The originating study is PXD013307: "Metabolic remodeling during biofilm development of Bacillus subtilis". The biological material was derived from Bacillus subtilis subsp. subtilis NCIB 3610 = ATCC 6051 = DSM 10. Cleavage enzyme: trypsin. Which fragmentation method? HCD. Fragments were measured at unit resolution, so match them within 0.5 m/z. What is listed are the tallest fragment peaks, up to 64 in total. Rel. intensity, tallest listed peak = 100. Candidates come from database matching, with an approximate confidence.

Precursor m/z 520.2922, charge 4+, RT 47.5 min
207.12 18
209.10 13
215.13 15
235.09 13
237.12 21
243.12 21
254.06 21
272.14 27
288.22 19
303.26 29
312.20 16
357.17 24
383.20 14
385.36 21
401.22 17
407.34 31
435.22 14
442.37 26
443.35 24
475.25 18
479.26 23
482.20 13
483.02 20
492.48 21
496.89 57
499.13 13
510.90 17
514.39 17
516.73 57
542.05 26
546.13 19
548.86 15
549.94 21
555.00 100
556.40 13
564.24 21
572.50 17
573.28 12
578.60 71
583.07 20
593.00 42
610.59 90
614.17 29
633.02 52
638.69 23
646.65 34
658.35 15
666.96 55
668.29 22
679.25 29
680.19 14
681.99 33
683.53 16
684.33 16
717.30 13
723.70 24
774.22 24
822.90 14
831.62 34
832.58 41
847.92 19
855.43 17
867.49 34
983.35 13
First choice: TAVIEMAAASGLHLVPVDKR (almost certain, 99%)
Modifications: none
Chemical formula: C91H156N26O27S
Share of listed intensity explained: 22%
Cleavages seen: 10 of 19
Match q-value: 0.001
Source protein: Glycerate kinase (glxK, P42100)
Neutral mass: 2077.140 Da
Residues the ladder does not order: T1-V3, S10-L14, P16-D18, K19-R20
Identified fragments:
254.06,b3-H2O
272.14,b3
303.26,y2
357.17,y6++ or a4
385.36,b4
401.22,y3-NH3
514.39,b5
610.59,y11++
614.17,y5
646.65,y12++
681.99,y13++
683.53,b14++
717.30,y14++